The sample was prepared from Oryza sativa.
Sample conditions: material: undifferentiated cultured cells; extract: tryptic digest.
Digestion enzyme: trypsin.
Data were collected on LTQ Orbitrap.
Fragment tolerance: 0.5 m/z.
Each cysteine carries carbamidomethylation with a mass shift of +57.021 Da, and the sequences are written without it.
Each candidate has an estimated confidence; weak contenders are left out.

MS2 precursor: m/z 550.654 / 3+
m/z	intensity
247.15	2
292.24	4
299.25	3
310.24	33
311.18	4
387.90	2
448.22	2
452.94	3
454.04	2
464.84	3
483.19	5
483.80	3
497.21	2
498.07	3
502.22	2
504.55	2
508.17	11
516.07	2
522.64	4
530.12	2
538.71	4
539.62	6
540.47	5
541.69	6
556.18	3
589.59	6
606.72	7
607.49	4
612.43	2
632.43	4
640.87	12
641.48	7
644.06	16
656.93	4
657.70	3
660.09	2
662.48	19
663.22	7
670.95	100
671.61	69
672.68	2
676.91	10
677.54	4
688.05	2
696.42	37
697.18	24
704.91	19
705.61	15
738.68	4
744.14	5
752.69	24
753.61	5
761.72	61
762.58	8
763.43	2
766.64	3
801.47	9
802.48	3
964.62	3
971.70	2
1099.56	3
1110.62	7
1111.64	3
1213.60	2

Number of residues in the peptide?
The peptide has 14 residues.

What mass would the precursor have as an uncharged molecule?
1648.940 Da; that is (m/z − 1.00728) times 3.

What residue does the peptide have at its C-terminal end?
Lysine, i.e. K.

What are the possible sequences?
KIQGIPHLRPAEYK
ID confidence: 99%

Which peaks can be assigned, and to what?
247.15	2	unknown
292.24	4	y2-H2O
299.25	3	unknown
310.24	33	y2
311.18	4	unknown
387.90	2	unknown
448.22	2	unknown
452.94	3	unknown
454.04	2	unknown
464.84	3	unknown
483.19	5	unknown
483.80	3	unknown
497.21	2	unknown
498.07	3	unknown
502.22	2	unknown
504.55	2	unknown
508.17	11	y13³⁺
516.07	2	unknown
522.64	4	unknown
530.12	2	unknown
538.71	4	unknown
539.62	6	unknown
540.47	5	unknown
541.69	6	unknown
556.18	3	unknown
589.59	6	unknown
606.72	7	unknown
607.49	4	unknown
612.43	2	unknown
632.43	4	unknown
640.87	12	y11²⁺
641.48	7	unknown
644.06	16	unknown
656.93	4	unknown
657.70	3	unknown
660.09	2	unknown
662.48	19	unknown
663.22	7	unknown
670.95	100	b12²⁺
671.61	69	unknown
672.68	2	unknown
676.91	10	unknown
677.54	4	unknown
688.05	2	unknown
696.42	37	unknown
697.18	24	unknown
704.91	19	y12²⁺
705.61	15	unknown
738.68	4	unknown
744.14	5	unknown
752.69	24	b13²⁺ or y13-H2O²⁺
753.61	5	unknown
761.72	61	y13²⁺
762.58	8	unknown
763.43	2	unknown
766.64	3	unknown
801.47	9	unknown
802.48	3	unknown
964.62	3	unknown
971.70	2	unknown
1099.56	3	unknown
1110.62	7	y9
1111.64	3	y9 13C
1213.60	2	unknown

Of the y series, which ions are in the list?
y2, y9, y11, y12 and y13.

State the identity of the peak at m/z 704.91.
That's y12²⁺ at m/z 704.91, in other words the last 12 residues (QGIPHLRPAEYK), charge 2+.

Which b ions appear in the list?
b12.

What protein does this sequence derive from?
60S ribosomal protein L34 (OsJ_29349, A3BYS9), residues 50 to 63; number of other genes with the same peptide: 2.